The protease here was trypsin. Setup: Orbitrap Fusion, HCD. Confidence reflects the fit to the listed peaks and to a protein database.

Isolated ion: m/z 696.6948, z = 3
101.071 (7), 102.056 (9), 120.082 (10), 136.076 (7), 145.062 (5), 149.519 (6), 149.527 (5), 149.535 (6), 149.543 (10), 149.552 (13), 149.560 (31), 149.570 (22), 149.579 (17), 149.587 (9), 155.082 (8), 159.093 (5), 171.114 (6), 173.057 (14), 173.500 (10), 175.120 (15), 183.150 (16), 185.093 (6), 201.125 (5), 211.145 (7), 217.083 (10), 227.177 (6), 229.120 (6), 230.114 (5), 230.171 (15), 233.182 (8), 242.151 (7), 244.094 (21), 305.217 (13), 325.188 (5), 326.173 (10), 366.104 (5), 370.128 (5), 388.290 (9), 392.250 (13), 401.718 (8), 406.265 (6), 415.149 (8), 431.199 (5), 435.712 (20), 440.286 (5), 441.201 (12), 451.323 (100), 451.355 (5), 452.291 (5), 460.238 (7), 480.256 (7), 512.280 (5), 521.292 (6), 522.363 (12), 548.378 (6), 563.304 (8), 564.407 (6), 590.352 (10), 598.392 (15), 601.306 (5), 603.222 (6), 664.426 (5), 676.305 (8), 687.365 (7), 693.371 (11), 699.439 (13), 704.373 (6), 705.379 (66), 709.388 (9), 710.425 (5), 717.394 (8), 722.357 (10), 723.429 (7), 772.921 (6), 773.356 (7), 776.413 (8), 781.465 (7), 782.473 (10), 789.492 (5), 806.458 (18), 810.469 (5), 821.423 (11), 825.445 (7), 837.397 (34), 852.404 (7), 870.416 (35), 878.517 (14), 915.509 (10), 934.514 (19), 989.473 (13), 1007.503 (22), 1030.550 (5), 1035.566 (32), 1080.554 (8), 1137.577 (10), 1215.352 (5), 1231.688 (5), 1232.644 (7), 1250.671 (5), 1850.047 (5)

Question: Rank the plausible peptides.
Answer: (tmtpro)-SPTDPLDDEDTFK(tmtpro) [confident, 99%]

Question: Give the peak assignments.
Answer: 102.056 -> imm(E), 120.082 -> imm(F), 305.217 -> cleaved tag, 326.173 -> int DPL, 392.250 -> b1, 441.201 -> int DPLD, 451.323 -> y1, 590.352 -> b3, 598.392 -> y2, 687.365 -> b4-H2O, 699.439 -> y3, 705.379 -> b4, 915.509 -> b6, 1030.550 -> b7